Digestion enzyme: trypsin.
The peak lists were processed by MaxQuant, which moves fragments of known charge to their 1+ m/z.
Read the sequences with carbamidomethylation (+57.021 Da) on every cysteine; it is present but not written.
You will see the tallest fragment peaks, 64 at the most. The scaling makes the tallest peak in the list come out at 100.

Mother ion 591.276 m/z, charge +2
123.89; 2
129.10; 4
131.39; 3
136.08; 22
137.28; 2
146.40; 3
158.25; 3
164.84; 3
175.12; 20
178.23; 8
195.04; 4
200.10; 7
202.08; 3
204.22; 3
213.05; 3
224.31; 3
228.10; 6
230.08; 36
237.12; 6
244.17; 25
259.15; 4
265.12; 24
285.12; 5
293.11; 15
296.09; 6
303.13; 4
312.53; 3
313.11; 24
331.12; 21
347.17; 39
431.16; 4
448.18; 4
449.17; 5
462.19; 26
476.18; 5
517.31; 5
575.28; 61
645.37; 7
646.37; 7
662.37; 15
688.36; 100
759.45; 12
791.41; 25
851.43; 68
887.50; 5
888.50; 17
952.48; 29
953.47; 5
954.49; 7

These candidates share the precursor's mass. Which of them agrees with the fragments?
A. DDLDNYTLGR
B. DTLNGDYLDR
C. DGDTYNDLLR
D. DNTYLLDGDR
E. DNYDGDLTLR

Answer D: DNTYLLDGDR. b and y ions matched: 1 for A, 1 for B, 1 for C, 9 for D and 3 for E.

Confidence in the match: 0.99
Fragment annotation:
136.08,immonium Y
175.12,y1
202.08,a2
213.05,b2-NH3
230.08,b2
237.12,internal-TY-CO
265.12,internal-TY
303.13,a3
313.11,b3-H2O
331.12,b3
347.17,y3
462.19,y4
476.18,b4-H2O
575.28,y5
688.36,y6
851.43,y7
952.48,y8